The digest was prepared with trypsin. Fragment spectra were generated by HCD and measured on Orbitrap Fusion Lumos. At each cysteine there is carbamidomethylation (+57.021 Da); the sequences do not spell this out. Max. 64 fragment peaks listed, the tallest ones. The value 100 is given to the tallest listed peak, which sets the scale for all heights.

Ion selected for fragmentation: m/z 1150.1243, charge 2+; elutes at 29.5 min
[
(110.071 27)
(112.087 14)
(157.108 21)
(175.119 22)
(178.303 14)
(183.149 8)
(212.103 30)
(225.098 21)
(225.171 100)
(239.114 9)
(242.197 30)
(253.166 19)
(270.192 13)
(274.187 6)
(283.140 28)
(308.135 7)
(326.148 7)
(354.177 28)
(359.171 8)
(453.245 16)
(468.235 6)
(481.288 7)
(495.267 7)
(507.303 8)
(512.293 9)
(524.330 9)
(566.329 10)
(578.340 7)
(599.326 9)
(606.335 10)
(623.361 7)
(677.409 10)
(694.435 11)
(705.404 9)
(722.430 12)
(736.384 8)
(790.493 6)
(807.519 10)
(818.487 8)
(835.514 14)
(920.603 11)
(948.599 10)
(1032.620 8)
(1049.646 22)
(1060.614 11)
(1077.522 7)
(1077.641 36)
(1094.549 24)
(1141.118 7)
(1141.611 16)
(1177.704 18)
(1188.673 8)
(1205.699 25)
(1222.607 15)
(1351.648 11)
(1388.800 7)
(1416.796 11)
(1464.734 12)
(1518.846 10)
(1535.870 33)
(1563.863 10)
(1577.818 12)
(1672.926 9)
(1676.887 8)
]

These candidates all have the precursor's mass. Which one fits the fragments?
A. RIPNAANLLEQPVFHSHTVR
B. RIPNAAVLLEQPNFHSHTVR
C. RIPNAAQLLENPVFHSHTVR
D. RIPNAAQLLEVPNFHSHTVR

Best fit: B

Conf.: 0.99
What each peak is:
175.119: y1
274.187: y2
512.293: y4
599.326: y5
736.384: y6
1094.549: y9
1222.607: y10
1351.648: y11
1464.734: y12
1577.818: y13
1676.887: y14
270.192: b2
481.288: b4
623.361: b6
722.430: b7
835.514: b8
948.599: b9
1077.641: b10
1205.699: b11
1416.796: b13
1563.863: b14
157.108: y1-18
495.267: y4-17
1077.522: y9-17
253.166: b2-17
606.335: b6-17
705.404: b7-17
818.487: b8-17
1060.614: b10-17
1188.673: b11-17
242.197: a2
694.435: a7
807.519: a8
920.603: a9
1049.646: a10
1177.704: a11
1388.800: a13
1535.870: a14
1141.118: precursor-18^2+
1141.611: precursor-17^2+
212.103: internal-PN
225.098: internal-HS
239.114: internal-HT
283.140: internal-PNA
308.135: internal-SHT-18
326.148: internal-SHT
354.177: internal-PNAA
359.171: internal-PNF
453.245: internal-PNAAV
566.329: internal-PNAAVL
110.071: immonium H
112.087: immonium R-17